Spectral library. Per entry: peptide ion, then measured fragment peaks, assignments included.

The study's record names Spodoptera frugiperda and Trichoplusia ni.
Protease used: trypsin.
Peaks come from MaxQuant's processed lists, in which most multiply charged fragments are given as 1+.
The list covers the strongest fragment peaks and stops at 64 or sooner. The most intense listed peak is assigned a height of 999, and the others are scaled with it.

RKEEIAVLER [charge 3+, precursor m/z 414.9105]
344.977: 999;
628.380: 242;
587.350: 217 y5;
326.966: 189;
417.246: 158 y3;
516.314: 144 y4;
543.289: 96 b4;
699.415: 73 a6;
175.119: 58 y1;
727.409: 46 b6;
614.325: 39;
399.006: 39;
515.296: 30 a4;
304.161: 30 y2;
287.135: 28 y2-NH3;
260.140: 24;
178.212: 23;
541.295: 22;
305.684: 19;
143.118: 18;
700.429: 17 y6;
396.232: 10 b3-H2O;
433.049: 10
Estimated confidence: firm

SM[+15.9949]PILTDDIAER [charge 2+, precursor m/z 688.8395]
1142.607: 999 y10;
932.470: 556 y8;
819.384: 293 y7;
183.149: 199 int. PI-CO;
235.075: 178 b2;
154.050: 145;
211.144: 102 int. PI;
1045.555: 101 y9;
603.312: 80 y5;
488.282: 74 y4;
718.345: 71 y6;
136.040: 53;
143.082: 53;
200.037: 44;
324.228: 43 int. PIL;
175.119: 39 y1;
417.217: 34 a4;
218.048: 29;
445.207: 27 b4;
656.841: 21 prec-CH4SO++;
1151.508: 20;
200.139: 12;
375.201: 11 y3;
235.050: 10
Estimated confidence: firm

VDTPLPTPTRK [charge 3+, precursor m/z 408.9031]
699.416: 999 y6;
501.315: 492 y4;
681.403: 260 y6-H2O;
183.149: 187 int. PL-CO;
215.103: 120 b2;
571.320: 114;
199.108: 110 int. TP;
296.125: 108 int. DTP-H2O;
373.219: 105;
812.500: 103 y7;
909.555: 101 y8;
171.113: 97 int. TP-CO;
602.362: 90 y5;
187.108: 85 a2;
211.144: 84 int. PL;
271.028: 72;
612.345: 65;
508.277: 59 b5-H2O;
169.097: 58;
229.002: 54;
312.191: 44 int. TPL;
526.288: 43 b5;
655.388: 42;
484.290: 40 y4-NH3;
369.178: 35;
553.309: 35 int. PTPTR;
1107.617: 30 y10-H2O;
189.087: 29 int. DT-CO;
891.541: 28 y8-H2O;
268.129: 27;
217.083: 26 int. DT;
181.097: 26 int. TP-H2O;
316.150: 25 b3;
294.182: 24 int. TPL-H2O;
209.092: 23;
314.135: 22 int. DTP;
404.263: 22 y3;
153.103: 19;
413.207: 18 b4;
306.676: 18;
355.207: 18 int. PTR;
193.107: 17;
144.066: 16;
381.214: 16;
1089.603: 15;
175.119: 15;
558.338: 15;
395.195: 14 b4-H2O;
474.268: 13;
143.118: 13;
480.284: 13;
1010.600: 12 y9;
147.113: 12 y1;
427.220: 12 int. DTPL;
498.296: 12 a5;
292.680: 12 y5-H2O++;
384.214: 11;
129.103: 11 y1-H2O;
483.304: 11 y4-H2O
Estimated confidence: firm

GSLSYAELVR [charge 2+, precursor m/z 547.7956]
221.129: 999;
837.446: 862 y7;
587.352: 542 y5;
750.415: 533 y6;
169.134: 477;
175.119: 464 y1;
120.081: 404;
136.076: 369 Imm-Y;
896.492: 364;
464.251: 270;
240.134: 232 b3-H2O;
187.144: 216;
129.103: 215;
848.451: 209;
147.113: 209;
201.123: 196;
249.124: 189;
336.119: 186;
197.129: 181;
735.367: 180;
387.271: 173 y3;
620.342: 171;
516.315: 168 y4;
173.129: 158;
110.072: 158;
215.139: 127;
995.557: 117;
407.237: 113;
130.087: 108;
223.108: 104;
258.140: 102;
187.108: 102;
185.165: 99;
143.118: 96;
795.442: 95;
298.175: 91;
145.061: 80 b2;
155.082: 77;
553.317: 76;
305.181: 75;
251.104: 74;
950.532: 74 y8;
158.093: 71 y1-NH3;
682.360: 71;
261.120: 70;
819.433: 69 y7-H2O;
243.134: 68;
314.171: 67 int. AEL;
345.180: 67 b4;
257.161: 67 y2-NH3;
249.098: 66;
274.187: 64 y2;
183.113: 63;
233.165: 62;
177.102: 59;
310.176: 59;
183.150: 58;
895.492: 58;
213.160: 58;
327.167: 56 b4-H2O;
176.107: 54;
235.107: 53;
249.160: 53;
552.315: 51
Estimated confidence: firm